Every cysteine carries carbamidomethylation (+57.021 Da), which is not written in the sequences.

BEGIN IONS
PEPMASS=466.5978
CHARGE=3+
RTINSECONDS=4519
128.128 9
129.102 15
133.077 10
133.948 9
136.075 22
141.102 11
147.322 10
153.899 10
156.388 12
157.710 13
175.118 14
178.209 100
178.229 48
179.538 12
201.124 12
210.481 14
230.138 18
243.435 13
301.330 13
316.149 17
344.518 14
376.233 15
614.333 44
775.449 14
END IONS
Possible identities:
* LSDLLK[GG]YYLR [good, 90%]
PTMs: a diglycine remnant of ubiquitin on K6
Formula: C65H104N16O18
Theoretical neutral mass: 1396.7715 Da
Precursor mass error: +0.1 ppm
Share of listed intensity explained: 23%
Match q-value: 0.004
Species: Homo sapiens
Precursor neutral mass: 1396.772 Da
Residues whose order the peaks leave open: L1-S2, L4-K6, Y7-L9
Interpreted peaks:
- Y immonium, 136.075
- y1, 175.118
- b2, 201.124
- b3, 316.149
- y4, 614.333

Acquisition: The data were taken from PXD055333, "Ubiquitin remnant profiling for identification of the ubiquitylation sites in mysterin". Source organism: Homo sapiens. The sample: strain: HEK293T; material: cells; genotype: mysterin RING finger mutant (H4014N) overexpression; extract: K-ε-GG ubiquitin remnant peptide enrichment. Proteolysis: trypsin. Acquired on Orbitrap Fusion Lumos with HCD.